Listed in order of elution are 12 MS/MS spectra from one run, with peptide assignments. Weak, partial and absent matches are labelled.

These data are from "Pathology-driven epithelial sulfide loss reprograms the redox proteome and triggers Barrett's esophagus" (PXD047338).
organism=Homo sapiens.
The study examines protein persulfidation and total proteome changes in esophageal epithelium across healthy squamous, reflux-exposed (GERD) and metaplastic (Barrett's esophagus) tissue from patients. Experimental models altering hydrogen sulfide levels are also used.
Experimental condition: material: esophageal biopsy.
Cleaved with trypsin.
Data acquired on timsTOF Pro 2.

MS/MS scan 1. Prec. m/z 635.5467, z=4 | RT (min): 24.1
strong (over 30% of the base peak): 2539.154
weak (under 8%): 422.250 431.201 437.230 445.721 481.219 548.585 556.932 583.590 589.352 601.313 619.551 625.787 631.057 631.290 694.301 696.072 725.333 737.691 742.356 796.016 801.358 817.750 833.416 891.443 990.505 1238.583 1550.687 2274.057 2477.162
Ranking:
1) HQGVM(+15.99)VGM(+15.99)GQKDSYVGDEAQSKR (confidence 40%)
2) another sequence or form (confidence 60%)
Neutral mass: 2538.158 Da
Assigned peaks: y8++ 445.721, y5 589.352, precursor-CH4SO++++ 619.551, precursor-H2O++++ 631.057, precursor-NH3++++ 631.290, b13++ 694.301, b7 725.333, y7 833.416, b14 1550.687, y21 2274.057

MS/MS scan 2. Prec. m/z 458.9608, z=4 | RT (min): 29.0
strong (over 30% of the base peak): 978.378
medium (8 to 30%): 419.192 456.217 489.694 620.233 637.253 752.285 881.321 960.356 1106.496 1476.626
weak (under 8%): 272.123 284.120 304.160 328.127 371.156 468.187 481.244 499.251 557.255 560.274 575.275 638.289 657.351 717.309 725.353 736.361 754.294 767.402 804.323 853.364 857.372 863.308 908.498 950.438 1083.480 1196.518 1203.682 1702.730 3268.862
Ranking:
1) IKDPDASKPEDW(+31.99)DER (confidence 90%)
Error: -4.5 ppm
Neutral mass: 1831.814 Da
Assigned peaks: y2 304.160, internal PDAS 371.156, y3 419.192, y7++ 489.694, internal PDASK 499.251, y4-NH3 620.233, y4 637.253, y5 752.285, y6-H2O 863.308, y6 881.321, y7-H2O 960.356, y7 978.378, y8 1106.496, y12 1476.626, y14-NH3 1702.730

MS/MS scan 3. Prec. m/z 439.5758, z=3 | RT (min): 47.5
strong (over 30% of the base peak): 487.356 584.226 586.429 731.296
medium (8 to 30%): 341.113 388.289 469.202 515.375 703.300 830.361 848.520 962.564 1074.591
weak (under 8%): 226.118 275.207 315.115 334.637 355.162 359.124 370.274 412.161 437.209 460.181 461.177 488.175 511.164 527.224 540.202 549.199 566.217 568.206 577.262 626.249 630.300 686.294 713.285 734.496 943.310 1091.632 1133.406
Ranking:
1) T(-18.01)AAENDFVVLKK (confidence 75%)
2) TAAE(-18.01)NDFVVLKK (confidence 10%)
3) another sequence or form (confidence 15%)
Neutral mass: 1315.706 Da
Assigned peaks (first sequence): b3 226.118, y2 275.207, b4 355.162, y3 388.289, b5 469.202, y4 487.356, b6-H2O 566.217, b6 584.226, y5 586.429, a7 703.300, b7-H2O 713.285, b7 731.296, b8 830.361, y7 848.520, y8 962.564, y9-NH3 1074.591

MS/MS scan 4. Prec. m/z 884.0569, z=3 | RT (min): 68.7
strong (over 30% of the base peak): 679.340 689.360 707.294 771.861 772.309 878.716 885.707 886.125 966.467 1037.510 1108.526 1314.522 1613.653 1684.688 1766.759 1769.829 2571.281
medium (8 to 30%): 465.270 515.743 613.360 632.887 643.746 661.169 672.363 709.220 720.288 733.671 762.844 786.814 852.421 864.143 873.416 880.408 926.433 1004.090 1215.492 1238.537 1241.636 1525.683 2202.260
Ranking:
1) QM(+15.99)REM(+31.99)EENFAVEAANYQDTIGR (confidence 35%)
2) another sequence or form (confidence 65%)
Neutral mass: 2649.149 Da
Assigned peaks: y6 689.360, b11++ 707.294, y7 852.421, y8 966.467, y9 1037.510, y10 1108.526, b21++ 1238.537, b10 1314.522, b13 1613.653, b14 1684.688

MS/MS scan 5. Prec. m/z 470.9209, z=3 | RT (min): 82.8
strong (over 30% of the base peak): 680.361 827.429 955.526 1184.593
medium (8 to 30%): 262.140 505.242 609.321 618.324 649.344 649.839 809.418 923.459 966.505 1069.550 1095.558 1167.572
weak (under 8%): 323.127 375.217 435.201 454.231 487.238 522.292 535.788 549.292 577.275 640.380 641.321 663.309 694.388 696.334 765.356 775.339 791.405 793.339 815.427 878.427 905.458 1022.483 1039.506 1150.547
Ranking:
1) LLNN(+0.98)KFASFIDK (confidence 65%)
2) LLN(+0.98)NKFASFIDK (confidence 30%)
Neutral mass: 1409.741 Da
Assigned peaks (first sequence): y2 262.140, internal NN(+0.98)KF 505.242, y4 522.292, y5 609.321, y11++ 649.344, y6 680.361, y7-H2O 809.418, y7 827.429, y8 955.526, y10-NH3 1167.572, y10 1184.593

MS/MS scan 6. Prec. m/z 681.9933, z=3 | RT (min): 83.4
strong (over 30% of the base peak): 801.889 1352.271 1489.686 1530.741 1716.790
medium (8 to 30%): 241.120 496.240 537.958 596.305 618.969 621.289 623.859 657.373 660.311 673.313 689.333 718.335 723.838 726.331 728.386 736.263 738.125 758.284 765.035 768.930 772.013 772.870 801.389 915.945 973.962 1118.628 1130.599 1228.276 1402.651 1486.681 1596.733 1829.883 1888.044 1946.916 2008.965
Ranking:
1) VDIDAPDVDVHGPDW(+15.99)HLK (confidence 25%)
2) VDIDAPDVDVHGP(+15.99)DWHLK (confidence 5%)
3) another sequence or form (confidence 70%)
Neutral mass: 2042.958 Da
Assigned peaks (first sequence): b5-H2O 496.240, b7 726.331, y14++ 801.389, y13 1530.741, y15 1716.790, y16 1829.883

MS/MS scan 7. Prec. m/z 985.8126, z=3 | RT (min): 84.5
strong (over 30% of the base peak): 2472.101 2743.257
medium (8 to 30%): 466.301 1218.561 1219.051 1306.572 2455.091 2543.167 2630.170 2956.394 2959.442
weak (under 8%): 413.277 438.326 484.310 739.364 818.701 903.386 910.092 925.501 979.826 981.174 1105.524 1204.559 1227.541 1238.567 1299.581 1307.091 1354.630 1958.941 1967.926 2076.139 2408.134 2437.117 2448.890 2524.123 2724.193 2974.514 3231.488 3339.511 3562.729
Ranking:
1) VIISAPSADAPMFVMGVNHEKYDNSLK, carrying a sodium ion in place of a proton (+21.982 Da) at an undetermined site (confidence 40%)
2) another sequence or form (confidence 60%)
Neutral mass: 2954.416 Da
Assigned peaks: b4 413.277, b5-H2O 466.301, b5 484.310, y6 739.364, b10 925.501, precursor-H2O+++ 979.826, y22-H2O++ 1227.541, y24-H2O++ 1306.572, y24-NH3++ 1307.091, y22-NH3 2455.091, y22 2472.101, y23 2543.167, y24 2630.170, y25 2743.257

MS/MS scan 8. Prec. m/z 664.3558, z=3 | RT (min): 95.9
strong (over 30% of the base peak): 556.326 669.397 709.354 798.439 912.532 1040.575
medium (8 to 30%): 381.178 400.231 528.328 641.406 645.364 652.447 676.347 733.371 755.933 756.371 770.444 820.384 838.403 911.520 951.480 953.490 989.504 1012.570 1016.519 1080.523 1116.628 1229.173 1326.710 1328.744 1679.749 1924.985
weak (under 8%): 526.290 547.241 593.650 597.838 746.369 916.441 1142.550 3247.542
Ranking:
1) RTLQGLEIELQ(+0.98)SQLSM(+15.99)K (confidence 50%)
2) RTIQGLEIELQ(+0.98)SQLSM(+15.99)K (confidence 50%)
Neutral mass: 1990.046 Da
Assigned peaks (first sequence): y3 381.178, a5 528.328, b5 556.326, a6 641.406, b6 669.397, y6 709.354, b7 798.439, y7-H2O 820.384, y7 838.403, b8 911.520, y8 951.480, y9-CH4SO 1016.519, b9 1040.575, y9 1080.523

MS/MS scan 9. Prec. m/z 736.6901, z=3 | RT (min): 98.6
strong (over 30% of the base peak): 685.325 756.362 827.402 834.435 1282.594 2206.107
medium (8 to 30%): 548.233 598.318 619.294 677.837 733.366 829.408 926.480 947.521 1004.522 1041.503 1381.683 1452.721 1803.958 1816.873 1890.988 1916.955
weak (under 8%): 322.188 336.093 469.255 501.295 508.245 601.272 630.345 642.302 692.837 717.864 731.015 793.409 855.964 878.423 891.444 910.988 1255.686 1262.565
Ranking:
1) AGYTDKVVIGM(+31.99)DVAASEFFR (confidence 90%)
Error: -3.8 ppm
Neutral mass: 2207.048 Da
Assigned peaks: y2 322.188, y3 469.255, y5 685.325, b14-H2O++ 717.864, precursor-NH3+++ 731.015, y6 756.362, y7 827.402, b8 834.435, y8 926.480, b9 947.521, b10 1004.522, y9 1041.503, b12 1282.594, b13 1381.683, b14 1452.721, y17 1916.955

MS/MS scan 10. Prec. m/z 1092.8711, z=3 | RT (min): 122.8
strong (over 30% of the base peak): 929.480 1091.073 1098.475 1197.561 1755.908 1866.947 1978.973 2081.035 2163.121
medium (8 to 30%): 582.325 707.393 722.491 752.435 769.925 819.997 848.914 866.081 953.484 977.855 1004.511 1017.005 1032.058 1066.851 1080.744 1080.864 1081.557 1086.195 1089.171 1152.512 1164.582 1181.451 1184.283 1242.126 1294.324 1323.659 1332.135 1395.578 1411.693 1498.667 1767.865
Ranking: not identified
Neutral mass: 3275.591 Da

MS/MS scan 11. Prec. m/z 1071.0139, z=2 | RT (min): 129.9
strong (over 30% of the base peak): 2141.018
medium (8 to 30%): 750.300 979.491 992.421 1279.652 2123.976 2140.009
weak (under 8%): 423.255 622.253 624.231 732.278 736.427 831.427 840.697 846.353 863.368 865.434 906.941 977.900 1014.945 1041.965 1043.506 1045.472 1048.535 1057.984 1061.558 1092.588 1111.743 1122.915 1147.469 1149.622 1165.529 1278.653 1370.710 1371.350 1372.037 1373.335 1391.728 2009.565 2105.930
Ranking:
1) TDLEM(+31.99)QIEGLNEELAYLK (confidence 35%)
2) another sequence or form (confidence 65%)
Neutral mass: 2140.013 Da
Assigned peaks: y3 423.255, b6-H2O 732.278, y6 736.427, b6 750.300, b7-NH3 846.353, b7 863.368, y8 979.491, b8 992.421, y9 1092.588, y10 1149.622, y11 1278.653, y12 1391.728, precursor 2141.018

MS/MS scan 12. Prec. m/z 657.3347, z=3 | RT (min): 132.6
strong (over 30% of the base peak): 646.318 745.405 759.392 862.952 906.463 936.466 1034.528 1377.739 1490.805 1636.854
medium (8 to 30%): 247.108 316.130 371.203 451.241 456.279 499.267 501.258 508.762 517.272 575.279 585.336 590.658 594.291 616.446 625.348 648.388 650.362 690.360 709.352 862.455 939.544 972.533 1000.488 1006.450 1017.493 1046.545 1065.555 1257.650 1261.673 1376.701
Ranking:
1) (+27.99)-FASFIDKVQFLEQQNK (confidence 75%)
2) another sequence or form (confidence 25%)
Neutral mass: 1968.982 Da
Assigned peaks: b2 247.108, b3-H2O 316.130, y6-H2O++ 371.203, internal IDKV 456.279, y8-H2O++ 508.762, y4 517.272, b5 594.291, y5 646.318, y12++ 745.405, y6 759.392, y14++ 862.455, y7 906.463, b8 936.466, y8-NH3 1017.493, y8 1034.528, b9-H2O 1046.545, y10 1261.673, y11 1376.701, y13 1636.854